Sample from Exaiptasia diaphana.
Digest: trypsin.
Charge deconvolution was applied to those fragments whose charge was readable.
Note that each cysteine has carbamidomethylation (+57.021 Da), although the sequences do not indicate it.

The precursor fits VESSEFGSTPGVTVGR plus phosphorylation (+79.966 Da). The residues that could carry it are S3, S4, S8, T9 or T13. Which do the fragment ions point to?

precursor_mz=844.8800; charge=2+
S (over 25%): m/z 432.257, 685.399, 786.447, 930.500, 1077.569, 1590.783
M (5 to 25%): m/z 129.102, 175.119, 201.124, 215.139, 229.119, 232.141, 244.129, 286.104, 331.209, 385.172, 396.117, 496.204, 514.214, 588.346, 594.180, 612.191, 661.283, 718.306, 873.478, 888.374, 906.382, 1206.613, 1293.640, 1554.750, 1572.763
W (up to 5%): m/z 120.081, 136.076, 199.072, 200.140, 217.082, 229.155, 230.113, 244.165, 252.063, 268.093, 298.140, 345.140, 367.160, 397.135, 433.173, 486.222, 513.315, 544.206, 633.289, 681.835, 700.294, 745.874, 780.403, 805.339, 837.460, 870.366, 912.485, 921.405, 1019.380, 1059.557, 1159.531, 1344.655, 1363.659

Result: site S3, VES(ph)SEFGSTPGVTVGR. Take b3 at 396.117 and y13 at 1293.640: this evidence fits S3 and not S4. The signal assigned to y9 at 873.478, y10 at 930.500 and y11 at 1077.569 is compatible with S3 and not with S8. Looking at y8 at 786.447, y10 at 930.500 and y11 at 1077.569, the match is with S3, not with T9.

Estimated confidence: 99%
Fragment assignments: 120.081 immonium F; 175.119 y1; 199.072 int. SE-H2O; 201.124 a2; 217.082 int. SE; 229.119 b2; 232.141 y2; 298.140 b3-H3PO4; 331.209 y3; 385.172 b4-H3PO4; 396.117 b3; 432.257 y4; 513.315 y5-H2O; 514.214 b5-H3PO4; 588.346 y6; 594.180 b5-H2O; 612.191 b5; 661.283 b6-H3PO4; 681.835 y14-H3PO4 2+; 685.399 y7; 718.306 b7-H3PO4; 786.447 y8; 805.339 b8-H3PO4; 873.478 y9; 906.382 b9-H3PO4; 912.485 y10-H2O; 930.500 y10; 1059.557 y11-H2O; 1077.569 y11; 1159.531 b12-H3PO4; 1206.613 y12; 1293.640 y13